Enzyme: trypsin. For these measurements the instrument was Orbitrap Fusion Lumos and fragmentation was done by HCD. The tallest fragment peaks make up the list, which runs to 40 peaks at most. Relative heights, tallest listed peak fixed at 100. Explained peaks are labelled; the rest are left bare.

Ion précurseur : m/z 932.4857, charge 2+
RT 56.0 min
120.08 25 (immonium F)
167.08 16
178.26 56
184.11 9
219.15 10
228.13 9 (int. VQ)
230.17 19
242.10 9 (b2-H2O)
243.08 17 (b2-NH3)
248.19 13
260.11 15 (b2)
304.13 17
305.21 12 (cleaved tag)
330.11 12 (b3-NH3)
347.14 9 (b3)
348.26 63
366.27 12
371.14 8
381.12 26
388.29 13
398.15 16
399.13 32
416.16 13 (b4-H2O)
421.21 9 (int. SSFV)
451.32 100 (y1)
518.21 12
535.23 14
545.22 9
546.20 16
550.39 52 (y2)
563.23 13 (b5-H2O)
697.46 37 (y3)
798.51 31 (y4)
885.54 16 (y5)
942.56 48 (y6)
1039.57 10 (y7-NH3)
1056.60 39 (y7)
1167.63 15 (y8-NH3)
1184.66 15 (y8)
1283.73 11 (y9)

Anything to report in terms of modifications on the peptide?
Yes, namely a TMTpro tag on K14.

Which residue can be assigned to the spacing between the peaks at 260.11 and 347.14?
The residue matching the gap of 87.03 is serine (S), residue mass 87.03.

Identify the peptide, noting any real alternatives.
QMSSFVQNGSTFVK[+304.2071]
Match probability: 99%

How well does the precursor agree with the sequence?
Theory gives m/z 932.4833; the error is then +2.5 ppm.

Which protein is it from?
Glycogen debranching enzyme (Agl, F8VPN4), residues 1025 to 1038.

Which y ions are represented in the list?
y1, y2, y3, y4, y5, y6, y7, y8 and y9.

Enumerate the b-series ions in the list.
b2 and b3.